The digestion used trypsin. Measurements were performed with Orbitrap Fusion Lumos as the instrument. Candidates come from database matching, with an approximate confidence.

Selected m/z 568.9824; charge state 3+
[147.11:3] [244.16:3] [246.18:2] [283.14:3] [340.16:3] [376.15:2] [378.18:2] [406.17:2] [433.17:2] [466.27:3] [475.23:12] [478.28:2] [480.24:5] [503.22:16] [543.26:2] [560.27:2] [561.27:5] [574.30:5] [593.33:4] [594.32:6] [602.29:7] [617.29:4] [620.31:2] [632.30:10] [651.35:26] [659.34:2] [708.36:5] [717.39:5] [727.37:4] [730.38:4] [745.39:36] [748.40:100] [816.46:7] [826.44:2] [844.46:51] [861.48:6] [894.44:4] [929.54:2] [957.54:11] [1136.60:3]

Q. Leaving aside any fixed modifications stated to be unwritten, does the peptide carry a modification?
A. No, none to report.

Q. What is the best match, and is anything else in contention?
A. KGPYDALVLPGGAGYVK (very strong, 99%)

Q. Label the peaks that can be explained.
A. 748.40 -> y8 | 844.46 -> b8 | 745.39 -> b7 | 651.35 -> y7 | 503.22 -> internal-PGGAGY | 957.54 -> b9 | 632.30 -> b6 | 816.46 -> a8 | 594.32 -> y6 | 861.48 -> y9 | 561.27 -> b5 | 727.37 -> b7-H2O | 730.38 -> b15²⁺ | 466.27 -> y4 | 147.11 -> y1 | 340.16 -> internal-PGGAG | 283.14 -> internal-PGGA | 560.27 -> internal-PYDAL | 929.54 -> a9 | 433.17 -> internal-GPYD | 826.44 -> b8-H2O | 246.18 -> y2 | 376.15 -> internal-PYD | 543.26 -> b5-H2O | 659.34 -> internal-PYDALV
Likely interfering peptide: ENWDIGFEK/2 at m/z 569.26, with 480.24 -> y4 | 593.33 -> y5 | 708.36 -> y6 | 894.44 -> y7